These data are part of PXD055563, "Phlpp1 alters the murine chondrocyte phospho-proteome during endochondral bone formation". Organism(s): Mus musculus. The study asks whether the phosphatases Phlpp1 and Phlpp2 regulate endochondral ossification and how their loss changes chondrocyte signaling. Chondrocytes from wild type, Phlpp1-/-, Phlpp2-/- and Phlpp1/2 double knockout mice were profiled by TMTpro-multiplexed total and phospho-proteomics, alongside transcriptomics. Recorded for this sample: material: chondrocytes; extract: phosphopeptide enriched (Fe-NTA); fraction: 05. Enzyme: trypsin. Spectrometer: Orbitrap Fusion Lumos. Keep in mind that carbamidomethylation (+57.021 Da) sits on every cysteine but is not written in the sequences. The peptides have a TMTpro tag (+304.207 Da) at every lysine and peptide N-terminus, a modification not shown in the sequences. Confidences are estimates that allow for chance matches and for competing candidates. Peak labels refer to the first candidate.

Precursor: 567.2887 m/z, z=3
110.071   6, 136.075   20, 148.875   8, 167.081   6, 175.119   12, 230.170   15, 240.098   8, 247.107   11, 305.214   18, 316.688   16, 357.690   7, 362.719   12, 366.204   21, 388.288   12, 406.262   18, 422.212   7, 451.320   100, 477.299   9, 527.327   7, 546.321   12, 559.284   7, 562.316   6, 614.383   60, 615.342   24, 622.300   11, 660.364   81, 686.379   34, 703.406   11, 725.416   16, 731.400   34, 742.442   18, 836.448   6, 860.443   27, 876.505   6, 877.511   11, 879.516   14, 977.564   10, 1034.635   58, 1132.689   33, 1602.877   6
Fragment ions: y1+ +K (451.32); y2+ +Y (614.38); y3+ +Q (742.44); b1+ +T (406.26); b2+ +A (477.30); y3-NH3+ (725.42); b3-H3PO4+ (546.32); b4-H3PO4+ (660.36); b5-H3PO4+ (731.40); b6-H3PO4+ (860.44); Y immonium (136.08); whole tag (305.21)
Interpretation: TAS[Phospho]NAEQYK
Estimated probability: 99%
Other possibilities: none close
Molecular formula: C58[13C]14H117N14[15N]4O26P
Calculated monoisotopic mass: 1698.8475 Da
Error: -1.9 ppm
Share of listed intensity explained: 52%
Bond coverage: 5 of 8
Protein's organism: Mus musculus
Observed mass: 1698.844 Da